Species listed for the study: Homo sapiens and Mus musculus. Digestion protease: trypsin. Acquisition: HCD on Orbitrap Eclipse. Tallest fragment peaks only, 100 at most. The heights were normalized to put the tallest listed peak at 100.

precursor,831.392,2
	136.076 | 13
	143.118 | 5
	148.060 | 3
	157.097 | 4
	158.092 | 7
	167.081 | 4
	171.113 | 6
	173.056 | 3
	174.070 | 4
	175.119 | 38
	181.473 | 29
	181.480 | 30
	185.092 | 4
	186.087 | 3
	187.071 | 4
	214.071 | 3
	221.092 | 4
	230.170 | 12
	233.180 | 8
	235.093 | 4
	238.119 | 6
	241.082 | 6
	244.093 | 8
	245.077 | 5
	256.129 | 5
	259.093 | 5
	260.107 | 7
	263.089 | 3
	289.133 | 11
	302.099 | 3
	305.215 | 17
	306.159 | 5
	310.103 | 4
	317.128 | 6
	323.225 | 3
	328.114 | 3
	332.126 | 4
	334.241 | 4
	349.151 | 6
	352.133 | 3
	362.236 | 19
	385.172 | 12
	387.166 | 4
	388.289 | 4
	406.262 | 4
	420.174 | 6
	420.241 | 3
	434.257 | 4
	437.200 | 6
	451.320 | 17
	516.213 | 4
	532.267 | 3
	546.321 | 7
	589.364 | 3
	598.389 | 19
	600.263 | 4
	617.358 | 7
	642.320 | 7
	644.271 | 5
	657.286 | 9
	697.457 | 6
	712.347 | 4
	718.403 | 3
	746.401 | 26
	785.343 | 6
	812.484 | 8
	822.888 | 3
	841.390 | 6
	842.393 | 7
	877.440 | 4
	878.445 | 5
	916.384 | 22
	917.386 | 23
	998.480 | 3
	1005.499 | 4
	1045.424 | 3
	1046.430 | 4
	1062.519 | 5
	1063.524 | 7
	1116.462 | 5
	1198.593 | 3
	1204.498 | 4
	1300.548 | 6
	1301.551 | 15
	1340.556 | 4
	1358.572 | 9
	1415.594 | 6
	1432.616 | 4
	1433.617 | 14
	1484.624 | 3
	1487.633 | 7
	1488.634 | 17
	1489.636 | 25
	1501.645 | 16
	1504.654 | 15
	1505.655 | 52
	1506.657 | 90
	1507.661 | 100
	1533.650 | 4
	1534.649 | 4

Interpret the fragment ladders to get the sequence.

The precursor appears at m/z 831.392 with charge 2+; its neutral mass is 1660.769 Da.

Start at 19.018 (water plus a proton) and follow the y series from the C-terminus:
y1 175.119: +156.101 = R
y2 306.159: +131.040 = M
y3 437.200: +131.041 = M
y4 600.263: +163.063 = Y
y5 657.286: +57.023 = G
y6 785.343: +128.057 = Q
y7 916.384: +131.041 = M
y8 1045.424: +129.040 = E
y9 1116.462: +71.038 = A
y11 1300.548: +184.086 = a gap (could be P + S, in either order)
Last y ion to whole peptide (MH+): 361.23 = G with the terminal +304.21

b series, N-terminal residue first, counted from a proton (1.007):
b1 362.236: +361.229 = G with the terminal +304.21
b3 546.321: +184.085 = a gap (could be P + S, in either order)
b4 617.358: +71.037 = A
b5 746.401: +129.043 = E
b6 877.440: +131.039 = M
b7 1005.499: +128.059 = Q
b8 1062.519: +57.020 = G

Sequence with mass gaps: (tmtpro)-G(184.085 Da)AEMQGYMMR.

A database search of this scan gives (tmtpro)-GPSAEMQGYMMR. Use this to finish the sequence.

184.085: PS, 184.085 by calculation
The peptide's calculated mass is 1660.770 Da.

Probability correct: 0.99
Fragment annotation: 136.076 is immonium Y, 158.092 is y1-NH3, 175.119 is y1, 238.119 is PSA-H2O internal, 256.129 is PSA internal, 289.133 is y2-NH3, 305.215 is intact tag, 306.159 is y2, 317.128 is MQG internal, 332.126 is AEM internal, 334.241 is a1, 349.151 is QGY internal, 352.133 is GYM internal, 362.236 is b1, 385.172 is PSAE internal, 420.174 is y3-NH3, 437.200 is y3, 516.213 is PSAEM internal, 546.321 is b3, 589.364 is a4, 600.263 is y4, 617.358 is b4, 644.271 is PSAEMQ internal, 657.286 is y5, 718.403 is a5, 746.401 is b5, 785.343 is y6, 877.440 is b6, 878.445 is b6 isotope, 916.384 is y7, 917.386 is y7 isotope, 1005.499 is b7, 1045.424 is y8, 1046.430 is y8 isotope, 1062.519 is b8, 1116.462 is y9, 1300.548 is y11